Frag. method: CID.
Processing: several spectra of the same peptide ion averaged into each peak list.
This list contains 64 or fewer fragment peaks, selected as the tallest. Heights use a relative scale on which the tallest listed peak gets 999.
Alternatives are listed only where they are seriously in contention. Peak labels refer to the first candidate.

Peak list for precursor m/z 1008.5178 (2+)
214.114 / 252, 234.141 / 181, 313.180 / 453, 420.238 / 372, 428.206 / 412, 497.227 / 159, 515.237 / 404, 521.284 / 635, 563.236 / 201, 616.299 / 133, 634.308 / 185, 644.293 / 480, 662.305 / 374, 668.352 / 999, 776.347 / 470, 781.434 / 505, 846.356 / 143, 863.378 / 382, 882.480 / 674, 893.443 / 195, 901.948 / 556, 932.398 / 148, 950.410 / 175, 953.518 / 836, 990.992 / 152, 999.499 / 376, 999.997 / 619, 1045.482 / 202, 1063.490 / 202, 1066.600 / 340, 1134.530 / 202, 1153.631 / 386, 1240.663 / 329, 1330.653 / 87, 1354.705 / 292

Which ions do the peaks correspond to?
b2 214.114
y2 234.141
b3 313.180
y4 420.238
b4 428.206
b5-H2O 497.227
b5 515.237
y5 521.284
a6 634.308
b6-H2O 644.293
b6 662.305
y6 668.352
b7 776.347
y7 781.434
b8-NH3 846.356
b8 863.378
y8 882.480
y17-NH3++ 893.443
y17++ 901.948
b9-H2O 932.398
b9 950.410
y9 953.518
prec-H2O++ 999.499
prec-NH3++ 999.997
b10-H2O 1045.482
b10 1063.490
y10 1066.600
b11 1134.530
y11 1153.631
y12 1240.663
b13-H2O 1330.653
y13 1354.705

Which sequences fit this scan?
NVVDSFNSSLATLFTSVSK
Conf.: 0.99

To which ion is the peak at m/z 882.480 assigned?
The ion y8 accounts for m/z 882.480: the last 8 residues (TLFTSVSK), charge 1+.

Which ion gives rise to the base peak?
For m/z 668.352, the assignment is y6: the last 6 residues (FTSVSK), charge 1+.

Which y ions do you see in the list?
y2, y4, y5, y6, y7, y8, y9, y10, y11, y12, y13 and y17.